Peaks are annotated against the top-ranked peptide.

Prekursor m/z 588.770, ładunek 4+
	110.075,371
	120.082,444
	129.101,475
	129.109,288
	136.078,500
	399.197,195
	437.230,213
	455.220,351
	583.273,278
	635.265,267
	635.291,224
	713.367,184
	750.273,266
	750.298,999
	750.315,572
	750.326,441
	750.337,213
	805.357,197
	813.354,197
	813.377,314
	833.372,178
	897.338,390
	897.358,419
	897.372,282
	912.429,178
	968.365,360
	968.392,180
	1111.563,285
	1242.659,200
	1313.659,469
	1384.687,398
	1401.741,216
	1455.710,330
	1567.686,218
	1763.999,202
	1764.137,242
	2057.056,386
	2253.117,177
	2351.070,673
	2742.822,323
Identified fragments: y4 455.220, y5 +Q 583.273, y7 +TE 813.377, y8 +V 912.429, y10 +KA 1111.563, y12 +AM 1313.659, y13 +A 1384.687, y14 +A 1455.710, b5 635.291, b6 +D 750.298, b7 +M(ox) 897.338, b8 +A 968.365, immonium Y 136.078
Best hit: AERYDDM(ox)AAAMKAVTEQGHEL
Assignment confidence: confident
Formula: C97H154N28O36S2
Calculated monoisotopic mass: 2351.0522 Da
Share of listed intensity explained: 39%
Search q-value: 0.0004
Protein: 14-3-3 protein beta/alpha (YWHAB, P31946)
Location: 18-38
Taxon: Homo sapiens
Neutral mass: 2351.051 Da
Residues the ladder does not order: A1-D5, A10-M11, K12-A13, T15-E16, G18-L21

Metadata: Sampled organism(s): Homo sapiens. Sample details: run type: fraction series; strain: IHW09090; material: HLA-homozygous B lymphoblastoid cells; medium: RPMI with 15% fetal bovine serum and sodium pyruvate; extract: HLA-DQ-bound peptides (SPVL3 antibody affinity eluate); fraction: RP-HPLC fraction 23. Take into account that no protease digestion was applied to these peptides. Spectra from TripleTOF 5600.